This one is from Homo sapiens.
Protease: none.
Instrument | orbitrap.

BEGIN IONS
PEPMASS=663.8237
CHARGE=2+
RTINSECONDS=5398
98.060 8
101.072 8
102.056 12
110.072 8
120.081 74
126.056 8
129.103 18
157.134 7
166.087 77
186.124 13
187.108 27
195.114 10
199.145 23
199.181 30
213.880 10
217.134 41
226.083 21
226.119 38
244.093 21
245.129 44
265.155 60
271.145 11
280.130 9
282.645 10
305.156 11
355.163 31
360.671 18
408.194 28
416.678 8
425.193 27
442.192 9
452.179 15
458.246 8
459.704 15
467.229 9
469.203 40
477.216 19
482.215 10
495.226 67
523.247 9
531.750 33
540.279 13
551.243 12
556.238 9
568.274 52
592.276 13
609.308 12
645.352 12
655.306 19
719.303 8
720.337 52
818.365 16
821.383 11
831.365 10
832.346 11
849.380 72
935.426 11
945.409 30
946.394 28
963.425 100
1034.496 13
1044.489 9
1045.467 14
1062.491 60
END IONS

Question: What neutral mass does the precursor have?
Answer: Using (m/z − 1.00728) × 2, the mass is 1325.633 Da.

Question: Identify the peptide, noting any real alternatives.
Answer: PFYSPQENVVF (confident)

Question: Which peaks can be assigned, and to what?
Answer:
- 101.072: imm. Q
- 102.056: imm. E
- 120.081: imm. F
- 166.087: y(1)
- 199.145: internal VV
- 217.134: a(2)
- 226.083: internal EN-H2O
- 226.119: internal PQ
- 244.093: internal EN
- 245.129: b(2)
- 265.155: y(2)
- 355.163: internal PQE
- 408.194: b(3)
- 442.192: internal SPQE
- 467.229: a(4)
- 469.203: internal PQEN
- 477.216: b(4)-H2O
- 495.226: b(4)
- 568.274: internal PQENV
- 592.276: b(5)
- 655.306: precursor-NH3²⁺
- 720.337: b(6)
- 821.383: a(7)
- 831.365: b(7)-H2O
- 849.380: b(7)
- 935.426: a(8)
- 945.409: b(8)-H2O
- 946.394: b(8)-NH3
- 963.425: b(8)
- 1034.496: a(9)
- 1044.489: b(9)-H2O
- 1045.467: b(9)-NH3
- 1062.491: b(9)

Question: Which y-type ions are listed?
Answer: y1 and y2.

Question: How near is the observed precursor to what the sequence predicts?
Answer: Theory gives m/z 663.8219; the error is then +2.7 ppm.